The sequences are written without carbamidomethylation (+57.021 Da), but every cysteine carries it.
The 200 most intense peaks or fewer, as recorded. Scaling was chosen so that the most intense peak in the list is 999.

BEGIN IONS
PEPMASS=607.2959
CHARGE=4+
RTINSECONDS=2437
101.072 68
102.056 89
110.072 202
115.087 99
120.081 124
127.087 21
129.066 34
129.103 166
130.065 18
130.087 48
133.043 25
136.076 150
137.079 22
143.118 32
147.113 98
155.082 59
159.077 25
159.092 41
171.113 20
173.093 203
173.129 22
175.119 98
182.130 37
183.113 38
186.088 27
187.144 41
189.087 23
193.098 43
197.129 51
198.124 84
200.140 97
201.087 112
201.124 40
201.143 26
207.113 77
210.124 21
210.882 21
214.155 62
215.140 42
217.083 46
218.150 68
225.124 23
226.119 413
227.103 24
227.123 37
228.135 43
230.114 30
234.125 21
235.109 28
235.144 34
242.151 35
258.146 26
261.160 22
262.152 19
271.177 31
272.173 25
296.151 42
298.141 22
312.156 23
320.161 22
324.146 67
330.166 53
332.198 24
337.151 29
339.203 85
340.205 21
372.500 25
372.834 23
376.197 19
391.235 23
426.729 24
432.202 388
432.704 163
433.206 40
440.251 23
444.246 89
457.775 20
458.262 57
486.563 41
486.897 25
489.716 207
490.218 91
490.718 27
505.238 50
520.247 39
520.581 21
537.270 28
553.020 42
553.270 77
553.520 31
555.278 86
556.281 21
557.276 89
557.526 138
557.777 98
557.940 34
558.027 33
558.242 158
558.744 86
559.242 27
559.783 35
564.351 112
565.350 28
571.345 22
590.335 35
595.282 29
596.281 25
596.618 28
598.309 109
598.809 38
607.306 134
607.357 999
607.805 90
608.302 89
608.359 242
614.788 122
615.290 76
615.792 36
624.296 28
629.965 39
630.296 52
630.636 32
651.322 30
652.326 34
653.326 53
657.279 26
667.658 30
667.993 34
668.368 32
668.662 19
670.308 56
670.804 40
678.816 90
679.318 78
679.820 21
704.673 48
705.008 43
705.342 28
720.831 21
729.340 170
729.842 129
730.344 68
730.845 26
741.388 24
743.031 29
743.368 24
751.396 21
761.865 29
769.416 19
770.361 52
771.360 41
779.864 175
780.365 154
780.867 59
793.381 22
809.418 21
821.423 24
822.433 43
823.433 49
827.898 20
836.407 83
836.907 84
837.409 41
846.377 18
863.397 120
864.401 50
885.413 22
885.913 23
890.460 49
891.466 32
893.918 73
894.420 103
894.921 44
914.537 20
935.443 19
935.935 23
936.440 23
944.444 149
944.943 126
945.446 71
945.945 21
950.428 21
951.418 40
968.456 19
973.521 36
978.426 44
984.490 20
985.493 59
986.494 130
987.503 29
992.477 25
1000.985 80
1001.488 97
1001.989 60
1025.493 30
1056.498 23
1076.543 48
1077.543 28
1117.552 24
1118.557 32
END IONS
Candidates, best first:
#1 AEPQITDLTTQLHN[Deamidated]SRDENSR - 0.99
PTMs: deamidation on N14 | Mass error: +3.1 ppm | Cleavages seen: 17 of 20 | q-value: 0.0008 | Observed mass: 2425.154 Da | Order not shown by the fragments: A1-E2, S15-D17
Labelled peaks: y7++ at 432.20; y8++ at 489.72; a2 at 173.09; imm. H at 110.07; y13++ at 779.86; y12++ at 729.34; y7++ 13C at 432.70; y9++ at 558.24; y13++ 13C at 780.37; y16++ at 944.44; y19++++ 13C at 557.53; y12++ 13C at 729.84; y16++ 13C at 944.94; y10++ at 614.79; y7 at 863.40; b2 at 201.09; y15++ 13C at 894.42; y19++++ 13C2 at 557.78; y1 at 175.12; y17++ 13C at 1001.49; y8++ 13C at 490.22; y11++ at 678.82; internal LTTQ at 444.25; y19++++ at 557.28; imm. E at 102.06; y9++ 13C at 558.74; internal PQITD at 555.28; internal PQI at 339.20; y14++ 13C at 836.91; y14++ at 836.41; y17++ at 1000.99; y11++ 13C at 679.32; y10++ 13C at 615.29; y15++ at 893.92; y16++ 13C2 at 945.45; imm. Q at 101.07; y12++ 13C2 at 730.34; y17++ 13C2 at 1001.99; y13++ 13C2 at 780.87; y11-NH3++ at 670.31; internal ITD at 330.17; y16+++ 13C at 630.30; y4 at 505.24; y7 13C at 864.40; y8 at 978.43; y15++ 13C2 at 894.92; y14++ 13C2 at 837.41; y12+++ at 486.56; y7++ 13C2 at 433.21; y11-NH3++ 13C at 670.80; y13+++ at 520.25; y16+++ at 629.97; y10++ 13C2 at 615.79; y14+++ at 557.94; y17+++ 13C at 667.99; y19++++ 13C3 at 558.03; y16+++ 13C2 at 630.64; y17+++ at 667.66; y8++ 13C2 at 490.72; y9++ 13C2 at 559.24; y12++ 13C3 at 730.85; y12+++ 13C at 486.90; y9+++ at 372.50; y17-NH3++ at 992.48; y18-NH3++ at 1056.50; internal ITD-H2O at 312.16; internal PQIT at 440.25; y9+++ 13C at 372.83; y15-NH3++ 13C at 885.91; y15-NH3++ at 885.41; b3 at 298.14; y16++ 13C3 at 945.95; internal PQITD 13C at 556.28; y13+++ 13C at 520.58; internal PQI 13C at 340.21; y11++ 13C2 at 679.82; y12-NH3++ at 720.83; y14-NH3++ at 827.90; y16-H2O++ at 935.44; y2 at 262.15; y3 at 376.20; y7-NH3 at 846.38

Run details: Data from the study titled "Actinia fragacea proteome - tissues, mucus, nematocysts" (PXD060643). Taxonomy: Actinia fragacea. Sample conditions: extract: SDT buffer protein extract, trypsin digest. The proteins had been digested by trypsin. Fragmentation by HCD; spectra measured on Q Exactive HF.